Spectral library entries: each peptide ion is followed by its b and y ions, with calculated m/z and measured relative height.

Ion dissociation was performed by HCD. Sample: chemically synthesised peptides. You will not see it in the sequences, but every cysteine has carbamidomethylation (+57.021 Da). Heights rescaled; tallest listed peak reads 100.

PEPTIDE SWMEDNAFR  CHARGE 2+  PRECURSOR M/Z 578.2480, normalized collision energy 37
175.119 Th, 53 <y1>
274.119 Th, 62 <b2>
322.187 Th, 8 <y2>
393.224 Th, 7 <y3>
507.267 Th, 52 <y4>
622.294 Th, 32 <y5>
751.337 Th, 50 <y6>
882.377 Th, 100 <y7>

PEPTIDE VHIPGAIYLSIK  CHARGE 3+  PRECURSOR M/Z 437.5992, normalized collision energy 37
147.113 Th, 33 <y1>
237.135 Th, 91 <b2>
260.197 Th, 19 <y2>
347.229 Th, 42 <y3>
350.219 Th, 100 <b3>
460.313 Th, 33 <y4>
504.293 Th, 13 <b5>
575.330 Th, 39 <b6>
623.376 Th, 47 <y5>
688.414 Th, 4 <b7>
736.460 Th, 4 <y6>

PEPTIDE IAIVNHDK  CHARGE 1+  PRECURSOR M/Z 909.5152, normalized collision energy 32
185.128 Th, 9 <b2>
262.140 Th, 5 <y2>
298.213 Th, 21 <b3>
397.281 Th, 7 <b4>
399.199 Th, 89 <y3>
511.324 Th, 10 <b5>
513.242 Th, 100 <y4>
612.310 Th, 55 <y5>
648.383 Th, 64 <b6>
725.394 Th, 28 <y6>
763.410 Th, 83 <b7>
796.431 Th, 10 <y7>

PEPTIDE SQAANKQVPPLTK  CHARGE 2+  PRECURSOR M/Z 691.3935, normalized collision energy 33
147.113 Th, 9 <y1>
216.098 Th, 29 <b2>
248.160 Th, 21 <y2>
287.135 Th, 20 <b3>
358.172 Th, 6 <b4>
361.245 Th, 3 <y3>
458.297 Th, 16 <y4>
462.749 Th, 3 <b9(2+)>
472.215 Th, 4 <b5>
511.275 Th, 1 <b10(2+)>
548.330 Th, 3 <y10(2+)>
555.350 Th, 100 <y5>
583.848 Th, 9 <y11(2+)>
600.310 Th, 3 <b6>
654.419 Th, 10 <y6>
728.369 Th, 12 <b7>
782.477 Th, 7 <y7>
827.437 Th, 31 <b8>
910.572 Th, 8 <y8>
924.490 Th, 4 <b9>
1024.615 Th, 8 <y9>
1095.652 Th, 7 <y10>
1134.627 Th, 5 <b11>
1166.689 Th, 9 <y11>

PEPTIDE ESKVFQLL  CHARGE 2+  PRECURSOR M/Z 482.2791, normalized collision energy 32
132.102 Th, 100 <y1>
217.082 Th, 30 <b2>
245.186 Th, 64 <y2>
345.177 Th, 11 <b3>
360.190 Th, 24 <b6(2+)>
444.245 Th, 59 <b4>
591.314 Th, 38 <b5>
719.372 Th, 90 <b6>
747.476 Th, 23 <y6>
832.456 Th, 30 <b7>

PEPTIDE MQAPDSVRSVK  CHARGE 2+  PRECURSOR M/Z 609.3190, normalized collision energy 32
147.113 Th, 6 <y1>
260.106 Th, 78 <b2>
331.143 Th, 37 <b3>
333.213 Th, 1 <y3>
338.211 Th, 1 <y6(2+)>
444.251 Th, 24 <y8(2+)>
479.769 Th, 26 <y9(2+)>
489.314 Th, 3 <y4>
543.799 Th, 6 <y10(2+)>
588.383 Th, 2 <y5>
675.415 Th, 18 <y6>
790.442 Th, 8 <y7>
887.495 Th, 100 <y8>
958.532 Th, 64 <y9>
1071.525 Th, 3 <b10>
1086.590 Th, 4 <y10>

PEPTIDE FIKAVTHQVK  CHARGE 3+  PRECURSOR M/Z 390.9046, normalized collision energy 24
147.113 Th, 8 <y1>
246.181 Th, 4 <y2>
256.153 Th, 7 <y4(2+)>
261.160 Th, 9 <b2>
306.677 Th, 6 <y5(2+)>
374.240 Th, 6 <y3>
391.730 Th, 12 <y7(2+)>
399.237 Th, 3 <b7(2+)>
455.777 Th, 100 <y8(2+)>
460.292 Th, 4 <b4>
463.266 Th, 11 <b8(2+)>
511.299 Th, 14 <y4>
512.319 Th, 25 <y9(2+)>
559.360 Th, 3 <b5>
612.346 Th, 14 <y5>
660.408 Th, 2 <b6>
711.415 Th, 11 <y6>
782.452 Th, 22 <y7>
797.467 Th, 2 <b7>

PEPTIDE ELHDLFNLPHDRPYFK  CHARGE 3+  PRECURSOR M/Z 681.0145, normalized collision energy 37
147.113 Th, 23 <y1>
243.134 Th, 5 <b2>
294.181 Th, 14 <y2>
355.703 Th, 3 <y5(2+)>
380.193 Th, 21 <b3>
481.746 Th, 20 <y7(2+)>
495.220 Th, 19 <b4>
530.272 Th, 34 <y8(2+)>
554.297 Th, 12 <y4>
586.814 Th, 4 <y9(2+)>
608.304 Th, 17 <b5>
643.836 Th, 3 <y10(2+)>
710.398 Th, 27 <y5>
755.372 Th, 12 <b6>
773.912 Th, 6 <y12(2+)>
825.425 Th, 27 <y6>
831.425 Th, 8 <y13(2+)>
869.415 Th, 13 <b7>
899.955 Th, 2 <y14(2+)>
962.484 Th, 33 <y7>
982.499 Th, 4 <b8>
1059.537 Th, 100 <y8>
1172.621 Th, 7 <y9>
1286.664 Th, 9 <y10>
1433.732 Th, 4 <y11>
1546.817 Th, 2 <y12>

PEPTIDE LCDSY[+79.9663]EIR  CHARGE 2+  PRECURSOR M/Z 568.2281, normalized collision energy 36
175.119 Th, 28 <y1>
274.122 Th, 11 <b2>
288.203 Th, 24 <y2>
374.157 Th, 3 <y5(2+)>
417.246 Th, 9 <y3>
511.686 Th, 5 <y7(2+)>
660.275 Th, 13 <y4>
747.307 Th, 67 <y5>
862.334 Th, 100 <y6>
1022.365 Th, 28 <y7>

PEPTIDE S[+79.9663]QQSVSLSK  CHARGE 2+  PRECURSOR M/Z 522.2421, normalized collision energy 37
147.113 Th, 30 <y1>
234.145 Th, 68 <y2>
296.064 Th, 3 <b2>
347.229 Th, 23 <y3>
424.123 Th, 2 <b3>
434.261 Th, 64 <y4>
533.329 Th, 27 <y5>
620.361 Th, 100 <y6>
748.420 Th, 32 <y7>
876.479 Th, 2 <y8>

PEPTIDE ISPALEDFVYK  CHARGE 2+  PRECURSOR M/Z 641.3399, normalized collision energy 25
201.123 Th, 6 <b2>
310.176 Th, 2 <y2>
369.213 Th, 2 <b4>
482.297 Th, 1 <b5>
541.282 Th, 100 <y9(2+)>
556.313 Th, 1 <y4>
584.798 Th, 3 <y10(2+)>
671.340 Th, 1 <y5>
800.383 Th, 5 <y6>
913.467 Th, 7 <y7>
984.504 Th, 4 <y8>
1081.556 Th, 9 <y9>
1168.589 Th, 2 <y10>

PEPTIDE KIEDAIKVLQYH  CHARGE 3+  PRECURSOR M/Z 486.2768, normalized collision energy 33
156.077 Th, 100 <y1>
242.186 Th, 8 <b2>
280.645 Th, 1 <y4(2+)>
319.140 Th, 48 <y2>
330.179 Th, 3 <y5(2+)>
371.229 Th, 5 <b3>
394.227 Th, 16 <y6(2+)>
447.199 Th, 16 <y3>
449.274 Th, 7 <b8(2+)>
450.769 Th, 3 <y7(2+)>
486.287 Th, 36 <y8(2+)>
505.816 Th, 3 <b9(2+)>
543.801 Th, 8 <y9(2+)>
557.293 Th, 19 <b5>
560.283 Th, 43 <y4>
608.322 Th, 23 <y10(2+)>
659.351 Th, 36 <y5>
664.864 Th, 21 <y11(2+)>
670.377 Th, 24 <b6>
787.446 Th, 19 <y6>
798.472 Th, 4 <b7>
900.530 Th, 3 <y7>
1086.594 Th, 3 <y9>

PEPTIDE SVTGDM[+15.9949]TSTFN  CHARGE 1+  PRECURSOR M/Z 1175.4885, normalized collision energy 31
187.108 Th, 33 <b2>
280.129 Th, 63 <y2>
288.155 Th, 23 <b3>
460.204 Th, 59 <b5>
468.209 Th, 22 <y4>
569.257 Th, 45 <y5>
607.239 Th, 53 <b6>
708.287 Th, 100 <b7>
716.292 Th, 32 <y6>
795.319 Th, 29 <b8>
989.388 Th, 69 <y9>

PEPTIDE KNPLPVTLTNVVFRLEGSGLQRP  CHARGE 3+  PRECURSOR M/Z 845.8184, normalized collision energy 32
116.071 Th, 2 <y1>
243.145 Th, 16 <b2>
340.198 Th, 2 <b3>
453.282 Th, 11 <b4>
714.389 Th, 4 <y7>
786.436 Th, 2 <y14(2+)>
836.960 Th, 7 <y15(2+)>
893.502 Th, 4 <y16(2+)>
944.026 Th, 12 <y17(2+)>
993.560 Th, 9 <y18(2+)>
1042.087 Th, 100 <y19(2+)>
1098.629 Th, 6 <y20(2+)>
1147.155 Th, 53 <y21(2+)>
1204.176 Th, 7 <y22(2+)>